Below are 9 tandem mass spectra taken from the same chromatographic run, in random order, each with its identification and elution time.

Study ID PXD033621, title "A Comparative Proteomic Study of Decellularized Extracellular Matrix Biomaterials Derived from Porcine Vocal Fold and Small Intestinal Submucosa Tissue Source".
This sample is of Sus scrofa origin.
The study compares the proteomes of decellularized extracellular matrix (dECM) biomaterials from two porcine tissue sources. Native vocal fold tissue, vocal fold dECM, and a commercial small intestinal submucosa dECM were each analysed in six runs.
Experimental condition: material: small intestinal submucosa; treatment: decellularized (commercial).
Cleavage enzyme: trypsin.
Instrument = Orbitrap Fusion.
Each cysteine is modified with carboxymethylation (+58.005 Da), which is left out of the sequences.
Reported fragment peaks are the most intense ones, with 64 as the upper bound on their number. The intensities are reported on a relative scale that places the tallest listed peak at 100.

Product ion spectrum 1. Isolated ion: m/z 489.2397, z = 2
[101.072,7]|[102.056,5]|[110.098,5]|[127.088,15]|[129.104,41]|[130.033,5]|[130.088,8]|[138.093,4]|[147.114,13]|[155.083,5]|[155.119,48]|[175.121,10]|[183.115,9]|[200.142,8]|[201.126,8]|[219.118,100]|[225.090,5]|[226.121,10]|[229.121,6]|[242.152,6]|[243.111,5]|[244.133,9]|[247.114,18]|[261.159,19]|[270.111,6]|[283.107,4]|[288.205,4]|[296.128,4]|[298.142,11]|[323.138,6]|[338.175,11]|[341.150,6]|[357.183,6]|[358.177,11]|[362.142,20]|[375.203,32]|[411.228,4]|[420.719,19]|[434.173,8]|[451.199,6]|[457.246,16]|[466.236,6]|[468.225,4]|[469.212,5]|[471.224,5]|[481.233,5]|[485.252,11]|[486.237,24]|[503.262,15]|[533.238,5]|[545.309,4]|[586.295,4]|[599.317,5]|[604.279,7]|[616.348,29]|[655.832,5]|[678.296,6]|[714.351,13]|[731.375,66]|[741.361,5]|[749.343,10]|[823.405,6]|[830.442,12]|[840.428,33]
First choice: M(ox)VDLQNNK
Match confidence: 0.99
Interpreted peaks: 101.07: imm Q, 129.10: y1-H2O, 130.09: y1-NH3, 147.11: y1, 183.12: b2-CH4SO, 201.13: internal DL-CO, 219.12: a2, 229.12: internal DL, 242.15: internal LQ, 243.11: internal QN, 244.13: y2-NH3, 247.11: b2, 261.16: y2, 298.14: b3-CH4SO, 357.18: y6-H2O++, 358.18: y3-NH3, 362.14: b3, 375.20: y3, 411.23: b4-CH4SO, 457.25: parent-CH4SO++, 471.22: internal DLQN, 485.25: y4-H2O, 486.24: y4-NH3, 503.26: y4, 599.32: y5-NH3, 616.35: y5, 714.35: y6-NH3, 731.38: y6, 830.44: y7
Elution time: 26.0 minutes

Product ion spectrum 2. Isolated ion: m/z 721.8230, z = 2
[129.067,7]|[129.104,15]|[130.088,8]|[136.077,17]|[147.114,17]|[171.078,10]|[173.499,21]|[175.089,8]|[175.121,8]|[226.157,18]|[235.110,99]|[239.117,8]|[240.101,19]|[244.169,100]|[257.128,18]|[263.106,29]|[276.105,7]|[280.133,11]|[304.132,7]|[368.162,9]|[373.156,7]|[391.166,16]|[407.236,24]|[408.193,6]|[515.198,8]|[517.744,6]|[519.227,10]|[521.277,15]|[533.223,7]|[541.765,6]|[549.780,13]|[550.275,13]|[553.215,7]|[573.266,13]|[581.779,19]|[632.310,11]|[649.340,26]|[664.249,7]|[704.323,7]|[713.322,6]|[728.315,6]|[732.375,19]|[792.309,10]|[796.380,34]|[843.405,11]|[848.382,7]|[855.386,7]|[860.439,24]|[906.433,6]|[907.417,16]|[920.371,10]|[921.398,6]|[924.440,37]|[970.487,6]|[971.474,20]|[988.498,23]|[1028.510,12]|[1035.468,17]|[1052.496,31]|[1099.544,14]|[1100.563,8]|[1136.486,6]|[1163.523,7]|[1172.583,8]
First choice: DFQQQM(ox)QNYPK
Match confidence: 0.99
Interpreted peaks: 129.10: y1-H2O, 130.09: y1-NH3, 136.08: imm Y, 147.11: y1, 226.16: y2-H2O, 235.11: a2, 244.17: y2, 257.13: internal QQ, 263.11: b2, 276.11: internal QM(ox), 373.16: b3-H2O, 391.17: b3, 407.24: y3, 519.23: b4, 521.28: y4, 553.22: internal M(ox)QNY, 632.31: y5-NH3, 649.34: y5, 713.32: parent-NH3++, 732.38: y6-CH4SO, 796.38: y6, 860.44: y7-CH4SO, 907.42: y7-NH3, 924.44: y7, 988.50: y8-CH4SO, 1035.47: y8-NH3, 1052.50: y8, 1163.52: y9-NH3
Elution time: 41.0 minutes

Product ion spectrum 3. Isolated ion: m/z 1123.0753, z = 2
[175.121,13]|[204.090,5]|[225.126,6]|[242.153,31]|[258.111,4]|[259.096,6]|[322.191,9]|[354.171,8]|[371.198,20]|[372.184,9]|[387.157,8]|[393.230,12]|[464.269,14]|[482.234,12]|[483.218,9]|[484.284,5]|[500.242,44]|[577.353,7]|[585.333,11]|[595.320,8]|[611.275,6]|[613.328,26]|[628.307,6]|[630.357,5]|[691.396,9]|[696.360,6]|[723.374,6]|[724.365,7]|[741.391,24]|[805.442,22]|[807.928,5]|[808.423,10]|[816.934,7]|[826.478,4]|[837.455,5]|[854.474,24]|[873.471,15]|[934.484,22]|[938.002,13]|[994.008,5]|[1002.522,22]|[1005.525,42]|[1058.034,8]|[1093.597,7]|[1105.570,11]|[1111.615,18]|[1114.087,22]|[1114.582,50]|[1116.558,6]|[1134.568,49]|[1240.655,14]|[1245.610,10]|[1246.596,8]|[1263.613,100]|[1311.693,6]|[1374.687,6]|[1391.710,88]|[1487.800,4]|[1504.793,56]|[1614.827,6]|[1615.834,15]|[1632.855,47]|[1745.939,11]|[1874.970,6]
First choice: LQEEIQLKEEAENNLAAFR
Match confidence: 0.99
Interpreted peaks: 175.12: y1, 225.13: b2-NH3, 242.15: b2, 258.11: internal QE, 259.10: internal EE, 322.19: y2, 354.17: b3-NH3, 371.20: b3, 372.18: internal EEI, 387.16: internal QEE, 393.23: y3, 464.27: y4, 482.23: b4-H2O, 483.22: b4-NH3, 484.28: internal EIQL, 500.24: b4, 577.35: y5, 585.33: a5, 595.32: b5-H2O, 613.33: b5, 691.40: y6, 696.36: y12++, 723.37: b6-H2O, 724.37: b6-NH3, 741.39: b6, 805.44: y7, 807.93: y14-H2O++, 808.42: y14-NH3++, 816.93: y14++, 826.48: a7, 837.46: b7-NH3, 854.47: b7, 873.47: y15++, 934.48: y8, 938.00: y16++, 994.01: y17-NH3++, 1002.52: y17++, 1005.53: y9, 1058.03: y18-NH3++, 1093.60: b9-H2O, 1111.62: b9, 1114.09: parent-H2O++, 1114.58: parent-NH3++, 1116.56: y10-H2O, 1134.57: y10, 1240.66: b10, 1245.61: y11-H2O, 1246.60: y11-NH3, 1263.61: y11, 1311.69: b11, 1374.69: y12-NH3, 1391.71: y12, 1504.79: y13, 1614.83: y14-H2O, 1615.83: y14-NH3, 1632.86: y14, 1745.94: y15, 1874.97: y16
Elution time: 76.6 minutes

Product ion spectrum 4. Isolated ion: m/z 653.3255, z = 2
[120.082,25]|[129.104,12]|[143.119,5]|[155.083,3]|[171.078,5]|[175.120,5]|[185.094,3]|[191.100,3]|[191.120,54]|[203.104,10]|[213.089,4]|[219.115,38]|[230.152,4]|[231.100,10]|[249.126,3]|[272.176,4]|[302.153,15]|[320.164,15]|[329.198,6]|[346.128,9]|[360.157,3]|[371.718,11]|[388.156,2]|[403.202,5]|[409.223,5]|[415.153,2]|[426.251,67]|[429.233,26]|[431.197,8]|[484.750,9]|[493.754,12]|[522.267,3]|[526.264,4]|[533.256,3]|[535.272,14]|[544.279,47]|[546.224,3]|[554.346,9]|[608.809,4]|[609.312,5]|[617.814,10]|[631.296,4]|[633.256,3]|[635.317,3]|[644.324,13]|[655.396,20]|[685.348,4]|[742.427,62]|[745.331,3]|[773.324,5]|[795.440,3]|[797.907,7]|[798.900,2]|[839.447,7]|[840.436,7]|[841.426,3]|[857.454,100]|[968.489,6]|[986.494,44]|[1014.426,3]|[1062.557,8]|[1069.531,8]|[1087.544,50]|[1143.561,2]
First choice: AFTEDSTKPGPR
Match confidence: 0.99
Interpreted peaks: 120.08: imm F, 155.08: internal PG, 175.12: y1, 191.12: a2, 203.10: internal TE-CO, 213.09: internal TE-H2O, 219.12: b2, 230.15: internal TK, 231.10: internal TE, 249.13: internal FT, 272.18: y2, 302.15: b3-H2O, 320.16: b3, 329.20: y3, 346.13: internal TED, 371.72: y7++, 409.22: y4-NH3, 426.25: y4, 429.23: y8++, 431.20: b4-H2O, 484.75: y9-H2O++, 493.75: y9++, 535.27: y10-H2O++, 544.28: y10++, 546.22: b5-H2O, 554.35: y5, 608.81: y11-H2O++, 609.31: y11-H2O++ iso1, 617.81: y11++, 633.26: b6-H2O, 644.32: parent-H2O++, 655.40: y6, 742.43: y7, 839.45: y8-H2O, 840.44: y8-NH3, 857.45: y8, 968.49: y9-H2O, 986.49: y9, 1069.53: y10-H2O, 1087.54: y10
Elution time: 28.8 minutes

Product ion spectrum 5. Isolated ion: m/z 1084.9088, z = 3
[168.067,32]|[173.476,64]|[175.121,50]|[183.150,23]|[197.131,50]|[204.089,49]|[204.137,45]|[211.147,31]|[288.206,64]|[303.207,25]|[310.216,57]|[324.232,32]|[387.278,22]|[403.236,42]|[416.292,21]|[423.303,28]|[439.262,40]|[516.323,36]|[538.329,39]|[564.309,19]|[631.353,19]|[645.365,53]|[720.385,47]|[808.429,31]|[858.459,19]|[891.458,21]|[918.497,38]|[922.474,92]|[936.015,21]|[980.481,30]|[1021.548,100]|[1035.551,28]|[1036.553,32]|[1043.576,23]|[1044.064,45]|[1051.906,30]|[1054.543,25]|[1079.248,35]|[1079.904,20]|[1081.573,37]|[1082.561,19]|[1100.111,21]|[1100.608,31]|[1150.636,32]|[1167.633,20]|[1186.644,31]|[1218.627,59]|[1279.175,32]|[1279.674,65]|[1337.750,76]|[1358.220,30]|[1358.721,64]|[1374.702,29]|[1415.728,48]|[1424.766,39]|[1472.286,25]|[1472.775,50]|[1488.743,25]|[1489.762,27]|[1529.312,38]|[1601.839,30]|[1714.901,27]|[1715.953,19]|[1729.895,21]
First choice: VPIIDGTGEATLSQGVLLNGVHYSSVNDLVGK
Match confidence: 0.99
Interpreted peaks: 197.13: b2, 204.14: y2, 303.21: y3, 310.22: b3, 324.23: internal PII, 416.29: y4, 423.30: b4, 439.26: internal PIID, 538.33: b5, 645.37: y6, 918.50: y9, 936.02: y18++, 1036.55: b11-H2O, 1043.58: y20++, 1054.54: b11, 1079.25: parent-NH3+++, 1081.57: y10, 1100.11: y21++, 1100.61: y21++ iso1, 1150.64: y22++, 1167.63: b12, 1218.63: y11, 1279.18: y25++, 1279.67: y25++ iso1, 1358.22: y27++, 1358.72: y27++ iso1, 1374.70: y13, 1415.73: y28++, 1472.29: y29++, 1472.78: y29++ iso1, 1488.74: y14, 1601.84: y15, 1714.90: y16
Elution time: 93.9 minutes

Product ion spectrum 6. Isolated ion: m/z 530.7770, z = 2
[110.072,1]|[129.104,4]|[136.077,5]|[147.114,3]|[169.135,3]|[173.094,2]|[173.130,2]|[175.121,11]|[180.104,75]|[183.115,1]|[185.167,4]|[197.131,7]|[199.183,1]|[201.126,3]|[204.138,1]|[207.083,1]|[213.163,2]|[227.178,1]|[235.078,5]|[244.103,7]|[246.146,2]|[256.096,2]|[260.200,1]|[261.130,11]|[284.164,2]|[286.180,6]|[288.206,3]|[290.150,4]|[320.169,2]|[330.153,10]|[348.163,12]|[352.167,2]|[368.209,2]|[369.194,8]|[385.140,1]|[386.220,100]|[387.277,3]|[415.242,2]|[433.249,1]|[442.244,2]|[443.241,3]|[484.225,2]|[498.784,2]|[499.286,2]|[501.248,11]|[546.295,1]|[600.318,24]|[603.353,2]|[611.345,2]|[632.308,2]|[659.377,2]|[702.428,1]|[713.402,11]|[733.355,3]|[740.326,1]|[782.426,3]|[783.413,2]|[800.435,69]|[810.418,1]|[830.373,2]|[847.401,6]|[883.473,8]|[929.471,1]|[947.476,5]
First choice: IM(ox)SIVDPNR
Match confidence: 0.99
Interpreted peaks: 173.13: internal SI-CO, 175.12: y1, 183.12: internal SI-H2O, 185.17: internal IV-CO, 197.13: b2-CH4SO, 201.13: internal SI, 207.08: internal M(ox)S-CO, 213.16: internal IV, 235.08: internal M(ox)S, 261.13: b2, 284.16: b3-CH4SO, 320.17: a3, 330.15: b3-H2O, 348.16: b3, 368.21: y3-H2O, 369.19: y3-NH3, 386.22: y3, 443.24: b4-H2O, 484.23: y4-NH3, 498.78: parent-CH4SO++, 499.29: parent-CH4SO++ iso1, 501.25: y4, 600.32: y5, 611.35: b6-CH4SO, 713.40: y6, 782.43: y7-H2O, 783.41: y7-NH3, 800.44: y7, 883.47: y8-CH4SO, 929.47: y8-H2O, 947.48: y8
Elution time: 44.8 minutes

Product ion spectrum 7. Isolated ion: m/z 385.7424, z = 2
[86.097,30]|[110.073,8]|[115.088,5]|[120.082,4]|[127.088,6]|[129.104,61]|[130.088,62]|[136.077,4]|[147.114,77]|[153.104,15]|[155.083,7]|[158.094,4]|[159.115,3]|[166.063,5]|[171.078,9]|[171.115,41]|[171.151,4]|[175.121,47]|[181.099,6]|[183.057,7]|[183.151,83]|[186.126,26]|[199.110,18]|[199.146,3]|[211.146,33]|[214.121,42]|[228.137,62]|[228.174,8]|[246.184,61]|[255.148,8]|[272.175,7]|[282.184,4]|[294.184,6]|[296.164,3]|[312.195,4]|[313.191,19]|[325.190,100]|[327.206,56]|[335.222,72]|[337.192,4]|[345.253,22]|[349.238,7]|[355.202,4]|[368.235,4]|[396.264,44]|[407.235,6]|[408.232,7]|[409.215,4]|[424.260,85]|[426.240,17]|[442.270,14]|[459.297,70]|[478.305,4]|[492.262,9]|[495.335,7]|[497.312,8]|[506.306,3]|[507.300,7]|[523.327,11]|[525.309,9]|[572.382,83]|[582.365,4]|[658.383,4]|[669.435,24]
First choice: TPINVVK
Match confidence: 0.99
Interpreted peaks: 86.10: imm L/I, 129.10: y1-H2O, 130.09: y1-NH3, 147.11: y1, 171.12: a2, 171.15: internal VV-CO, 181.10: b2-H2O, 183.15: internal PI-CO, 186.13: internal NV-CO, 199.11: b2, 199.15: internal VV, 211.15: internal PI, 214.12: internal NV, 228.14: internal IN, 228.17: y2-H2O, 246.18: y2, 294.18: b3-H2O, 312.20: b3, 313.19: internal NVV, 325.19: internal PIN, 327.21: internal INV, 335.22: y6++, 345.25: y3, 408.23: b4-H2O, 409.22: b4-NH3, 424.26: internal PINV, 426.24: b4, 442.27: y4-NH3, 459.30: y4, 497.31: a5, 507.30: b5-H2O, 523.33: internal PINVV, 525.31: b5, 572.38: y5, 669.44: y6
Elution time: 36.1 minutes

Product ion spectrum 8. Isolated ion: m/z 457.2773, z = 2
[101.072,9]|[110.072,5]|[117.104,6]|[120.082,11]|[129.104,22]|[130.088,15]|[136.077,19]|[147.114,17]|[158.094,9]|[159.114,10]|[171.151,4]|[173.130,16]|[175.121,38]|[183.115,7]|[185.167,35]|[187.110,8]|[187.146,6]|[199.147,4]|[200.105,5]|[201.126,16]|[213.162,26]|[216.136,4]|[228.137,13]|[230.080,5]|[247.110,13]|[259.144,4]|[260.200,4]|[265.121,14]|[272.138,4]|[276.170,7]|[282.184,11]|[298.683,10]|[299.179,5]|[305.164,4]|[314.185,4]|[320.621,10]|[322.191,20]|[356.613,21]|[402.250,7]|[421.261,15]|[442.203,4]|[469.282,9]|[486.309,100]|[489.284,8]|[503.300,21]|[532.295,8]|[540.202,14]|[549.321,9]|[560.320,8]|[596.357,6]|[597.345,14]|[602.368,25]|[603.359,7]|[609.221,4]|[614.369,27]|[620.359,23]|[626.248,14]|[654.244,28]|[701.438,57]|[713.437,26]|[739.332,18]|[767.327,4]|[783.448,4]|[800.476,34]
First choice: LSVQPLTR
Match confidence: 0.99
Interpreted peaks: 101.07: imm Q, 158.09: y1-NH3, 173.13: a2, 175.12: y1, 183.12: b2-H2O, 201.13: b2, 259.14: y2-NH3, 276.17: y2, 282.18: b3-H2O, 298.68: y5-H2O++, 299.18: y5-NH3++, 469.28: y4-NH3, 486.31: y4, 596.36: y5-H2O, 597.35: y5-NH3, 614.37: y5, 713.44: y6, 783.45: y7-NH3, 800.48: y7
Elution time: 49.0 minutes

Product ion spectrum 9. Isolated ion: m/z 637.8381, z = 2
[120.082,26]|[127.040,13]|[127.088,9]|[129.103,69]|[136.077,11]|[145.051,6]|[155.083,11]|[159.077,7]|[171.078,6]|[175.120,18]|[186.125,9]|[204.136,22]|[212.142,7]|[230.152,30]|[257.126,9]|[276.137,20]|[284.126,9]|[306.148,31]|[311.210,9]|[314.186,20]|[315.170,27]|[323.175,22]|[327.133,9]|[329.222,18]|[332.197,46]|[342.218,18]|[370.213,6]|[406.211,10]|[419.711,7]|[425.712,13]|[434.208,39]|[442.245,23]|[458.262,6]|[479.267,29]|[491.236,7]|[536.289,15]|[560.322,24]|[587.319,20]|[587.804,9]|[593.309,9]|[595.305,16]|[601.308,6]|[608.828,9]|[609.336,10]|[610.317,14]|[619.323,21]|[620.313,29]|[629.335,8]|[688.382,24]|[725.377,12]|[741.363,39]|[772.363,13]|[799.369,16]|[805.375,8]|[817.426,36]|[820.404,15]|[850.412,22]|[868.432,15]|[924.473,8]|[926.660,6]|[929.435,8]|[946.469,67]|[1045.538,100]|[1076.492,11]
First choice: TKVEEQGSQLR
Match confidence: 0.99
Interpreted peaks: 175.12: y1, 212.14: b2-H2O, 230.15: b2, 311.21: b3-H2O, 329.22: b3, 458.26: b4, 560.32: y5, 587.32: y10++, 629.34: parent-NH3++, 688.38: y6, 817.43: y7, 929.44: y8-NH3, 946.47: y8, 1045.54: y9
Elution time: 23.6 minutes